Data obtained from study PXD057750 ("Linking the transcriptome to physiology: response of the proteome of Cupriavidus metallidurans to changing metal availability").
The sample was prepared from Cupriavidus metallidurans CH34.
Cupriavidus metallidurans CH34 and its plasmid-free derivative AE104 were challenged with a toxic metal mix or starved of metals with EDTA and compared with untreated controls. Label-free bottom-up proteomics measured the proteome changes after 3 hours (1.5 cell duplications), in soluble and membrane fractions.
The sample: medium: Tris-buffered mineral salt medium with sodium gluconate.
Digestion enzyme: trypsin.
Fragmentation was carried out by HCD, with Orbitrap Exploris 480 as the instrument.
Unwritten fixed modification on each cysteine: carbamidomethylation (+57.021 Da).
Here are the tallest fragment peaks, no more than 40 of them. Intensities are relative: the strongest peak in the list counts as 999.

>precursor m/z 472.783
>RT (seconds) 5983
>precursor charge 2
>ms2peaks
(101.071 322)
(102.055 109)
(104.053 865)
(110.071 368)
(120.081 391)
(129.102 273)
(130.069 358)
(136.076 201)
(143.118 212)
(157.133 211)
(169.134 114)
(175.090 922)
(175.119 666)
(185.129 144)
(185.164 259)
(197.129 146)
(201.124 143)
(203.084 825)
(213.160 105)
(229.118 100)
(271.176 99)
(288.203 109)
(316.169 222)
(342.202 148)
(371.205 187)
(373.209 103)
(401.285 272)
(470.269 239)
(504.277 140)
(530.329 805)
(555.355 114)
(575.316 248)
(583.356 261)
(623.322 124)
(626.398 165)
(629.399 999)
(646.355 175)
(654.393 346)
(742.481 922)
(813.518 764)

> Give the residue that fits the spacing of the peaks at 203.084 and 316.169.
The match is leucine or isoleucine (L/I): gap 113.085, residue mass 113.084.

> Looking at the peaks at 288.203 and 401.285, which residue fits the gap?
Observed 113.082, residue mass 113.084, matched to leucine or isoleucine (L/I).

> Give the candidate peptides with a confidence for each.
MALVELIR [confident, 99%]

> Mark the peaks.
102.055 -> imm E; 104.053 -> imm M; 157.133 -> internal AL-CO; 175.090 -> a2; 175.119 -> y1; 185.129 -> internal AL; 185.164 -> internal LV-CO; 201.124 -> internal VE-CO; 203.084 -> b2; 213.160 -> internal LV; 229.118 -> internal VE; 271.176 -> y2-NH3; 288.203 -> y2; 316.169 -> b3; 342.202 -> internal LVE; 401.285 -> y3; 530.329 -> y4; 629.399 -> y5; 742.481 -> y6; 813.518 -> y7

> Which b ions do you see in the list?
b2 and b3.

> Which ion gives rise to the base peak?
Peak at m/z 629.399, assigned y5: the last 5 residues (VELIR), charge 1+.